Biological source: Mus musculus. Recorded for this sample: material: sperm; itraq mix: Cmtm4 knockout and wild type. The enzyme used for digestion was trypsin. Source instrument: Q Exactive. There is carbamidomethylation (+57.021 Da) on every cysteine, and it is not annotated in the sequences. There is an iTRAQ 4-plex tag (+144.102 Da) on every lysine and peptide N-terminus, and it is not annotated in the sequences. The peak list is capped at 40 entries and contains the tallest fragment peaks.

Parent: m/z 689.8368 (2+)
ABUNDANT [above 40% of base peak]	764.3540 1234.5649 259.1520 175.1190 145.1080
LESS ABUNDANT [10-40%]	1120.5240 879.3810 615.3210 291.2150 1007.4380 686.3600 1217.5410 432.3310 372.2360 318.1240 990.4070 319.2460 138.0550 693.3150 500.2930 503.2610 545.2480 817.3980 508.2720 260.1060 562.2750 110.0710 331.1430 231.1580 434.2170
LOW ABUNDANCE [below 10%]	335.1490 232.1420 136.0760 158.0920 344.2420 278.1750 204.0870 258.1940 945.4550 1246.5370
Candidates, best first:
* NLQDAMQVCR, high
Elemental formula: C52[13C]3H95N18[15N]O18S2
Monoisotopic mass: 1377.6615 Da
Share of listed intensity explained: 68%
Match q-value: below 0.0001
Organism: Mus musculus
Precursor neutral mass: 1377.659 Da
Order taken from the database: none
Fragment annotation:
y6	764.3540
b1	259.1520
y1	175.1190
tag ion	145.1080
y9	1120.5240
y7	879.3810
b4	615.3210
y8	1007.4380
b5	686.3600
b2	372.2360
y2-NH3	318.1240
y8-NH3	990.4070
y5	693.3150
b3	500.2930
y4-NH3	545.2480
b6	817.3980
int(MQ)	260.1060
y4	562.2750
int(AMQ)	331.1430
a1	231.1580
y3	434.2170
y2	335.1490
y1-NH3	158.0920
a2	344.2420
b7	945.4550